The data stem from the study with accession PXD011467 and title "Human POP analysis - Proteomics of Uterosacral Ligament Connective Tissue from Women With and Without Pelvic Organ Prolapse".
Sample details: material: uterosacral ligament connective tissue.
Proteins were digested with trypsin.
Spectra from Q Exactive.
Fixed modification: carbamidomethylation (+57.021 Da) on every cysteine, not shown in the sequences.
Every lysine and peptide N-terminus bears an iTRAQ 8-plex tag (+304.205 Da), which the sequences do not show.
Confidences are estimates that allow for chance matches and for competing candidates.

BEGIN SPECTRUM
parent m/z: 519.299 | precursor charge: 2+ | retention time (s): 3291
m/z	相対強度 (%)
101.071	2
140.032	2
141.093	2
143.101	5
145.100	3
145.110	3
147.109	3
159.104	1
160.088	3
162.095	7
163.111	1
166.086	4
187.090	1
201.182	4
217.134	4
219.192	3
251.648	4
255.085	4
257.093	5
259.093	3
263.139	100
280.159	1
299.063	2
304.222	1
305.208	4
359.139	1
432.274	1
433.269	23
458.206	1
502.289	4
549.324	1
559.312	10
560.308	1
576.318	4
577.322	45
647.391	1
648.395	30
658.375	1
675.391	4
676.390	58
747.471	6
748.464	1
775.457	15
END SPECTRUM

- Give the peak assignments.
  y1 (166.086), y2 (263.139), b1 (433.269), b3 (577.322), b4 (676.390), b5 (775.457), b2-H2O (502.289), b3-H2O (559.312), b4-H2O (658.375), a3 (549.324), a4 (648.395), imm Q (101.071)

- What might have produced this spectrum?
  QSGVVPF
Confidence: 95%
Not ruled out: nothing close

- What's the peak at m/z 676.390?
  The peak at m/z 676.390 is the ion b4, which here means the first 4 residues (QSGV), charge 1+.

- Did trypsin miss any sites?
  Count: 0.